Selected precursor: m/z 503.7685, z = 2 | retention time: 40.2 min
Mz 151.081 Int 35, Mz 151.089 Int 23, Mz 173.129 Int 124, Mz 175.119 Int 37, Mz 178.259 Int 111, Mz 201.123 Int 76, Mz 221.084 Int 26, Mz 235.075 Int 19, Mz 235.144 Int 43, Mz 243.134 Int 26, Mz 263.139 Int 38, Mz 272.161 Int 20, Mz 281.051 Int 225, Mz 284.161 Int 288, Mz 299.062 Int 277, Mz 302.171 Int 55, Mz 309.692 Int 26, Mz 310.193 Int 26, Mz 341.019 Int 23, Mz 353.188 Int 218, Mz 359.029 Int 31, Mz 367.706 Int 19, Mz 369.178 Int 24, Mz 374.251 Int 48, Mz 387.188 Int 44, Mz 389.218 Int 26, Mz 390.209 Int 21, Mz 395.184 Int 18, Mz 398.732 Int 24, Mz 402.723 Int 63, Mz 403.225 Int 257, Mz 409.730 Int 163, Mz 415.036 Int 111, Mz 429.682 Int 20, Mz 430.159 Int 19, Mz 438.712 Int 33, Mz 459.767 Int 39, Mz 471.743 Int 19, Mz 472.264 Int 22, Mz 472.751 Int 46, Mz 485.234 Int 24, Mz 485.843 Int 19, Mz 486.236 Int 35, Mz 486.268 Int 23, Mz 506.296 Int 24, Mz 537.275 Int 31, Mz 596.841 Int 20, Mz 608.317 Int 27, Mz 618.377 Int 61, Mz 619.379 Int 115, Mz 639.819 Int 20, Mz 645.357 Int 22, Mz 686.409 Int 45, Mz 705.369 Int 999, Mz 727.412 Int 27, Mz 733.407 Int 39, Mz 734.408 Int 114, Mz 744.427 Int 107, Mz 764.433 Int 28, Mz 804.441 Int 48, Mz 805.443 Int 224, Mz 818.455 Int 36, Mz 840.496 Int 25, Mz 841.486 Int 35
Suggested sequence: TSIPAFSQR (98%)
PTMs: none | Calculated monoisotopic mass: 1005.5243 Da | Share of listed intensity explained: 38% | Bonds covered: 6 of 8 | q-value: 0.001 | Species: Homo sapiens | Order not fixed by the main ion series: T1-S2, S7-Q8
Labelled peaks:
Mz 151.081 Int 35 <n/a>, Mz 151.089 Int 23 <n/a>, Mz 173.129 Int 124 <n/a>, Mz 175.119 Int 37 <y1>, Mz 178.259 Int 111 <n/a>, Mz 201.123 Int 76 <n/a>, Mz 221.084 Int 26 <n/a>, Mz 235.075 Int 19 <n/a>, Mz 235.144 Int 43 <n/a>, Mz 243.134 Int 26 <n/a>, Mz 263.139 Int 38 <n/a>, Mz 272.161 Int 20 <n/a>, Mz 281.051 Int 225 <n/a>, Mz 284.161 Int 288 <b3-H2O>, Mz 299.062 Int 277 <n/a>, Mz 302.171 Int 55 <b3>, Mz 309.692 Int 26 <n/a>, Mz 310.193 Int 26 <n/a>, Mz 341.019 Int 23 <n/a>, Mz 353.188 Int 218 <y6++>, Mz 359.029 Int 31 <n/a>, Mz 367.706 Int 19 <n/a>, Mz 369.178 Int 24 <n/a>, Mz 374.251 Int 48 <n/a>, Mz 387.188 Int 44 <n/a>, Mz 389.218 Int 26 <n/a>, Mz 390.209 Int 21 <y3>, Mz 395.184 Int 18 <n/a>, Mz 398.732 Int 24 <n/a>, Mz 402.723 Int 63 <n/a>, Mz 403.225 Int 257 <n/a>, Mz 409.730 Int 163 <y7++>, Mz 415.036 Int 111 <n/a>, Mz 429.682 Int 20 <n/a>, Mz 430.159 Int 19 <n/a>, Mz 438.712 Int 33 <n/a>, Mz 459.767 Int 39 <n/a>, Mz 471.743 Int 19 <n/a>, Mz 472.264 Int 22 <n/a>, Mz 472.751 Int 46 <n/a>, Mz 485.234 Int 24 <n/a>, Mz 485.843 Int 19 <n/a>, Mz 486.236 Int 35 <n/a>, Mz 486.268 Int 23 <n/a>, Mz 506.296 Int 24 <n/a>, Mz 537.275 Int 31 <y4>, Mz 596.841 Int 20 <n/a>, Mz 608.317 Int 27 <y5>, Mz 618.377 Int 61 <n/a>, Mz 619.379 Int 115 <n/a>, Mz 639.819 Int 20 <n/a>, Mz 645.357 Int 22 <n/a>, Mz 686.409 Int 45 <n/a>, Mz 705.369 Int 999 <y6>, Mz 727.412 Int 27 <n/a>, Mz 733.407 Int 39 <n/a>, Mz 734.408 Int 114 <n/a>, Mz 744.427 Int 107 <n/a>, Mz 764.433 Int 28 <n/a>, Mz 804.441 Int 48 <n/a>, Mz 805.443 Int 224 <n/a>, Mz 818.455 Int 36 <y7>, Mz 840.496 Int 25 <n/a>, Mz 841.486 Int 35 <n/a>
Probably mixed in: SLADIMAKR (2+, m/z 502.78): b2 201.123, b3 272.161, y3 374.251, b4 387.188, y5 618.377, y6 733.407, y7 804.441

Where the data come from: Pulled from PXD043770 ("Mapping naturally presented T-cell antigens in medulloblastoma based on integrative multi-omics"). Source species: Homo sapiens. The sample: material: brain tumor tissue; clinical group: medulloblastoma; extract: HLA class I immunoprecipitation (W6/32). No protease digestion was performed before the peptides were measured. Recorded with CID fragmentation (instrument: Orbitrap Fusion Lumos).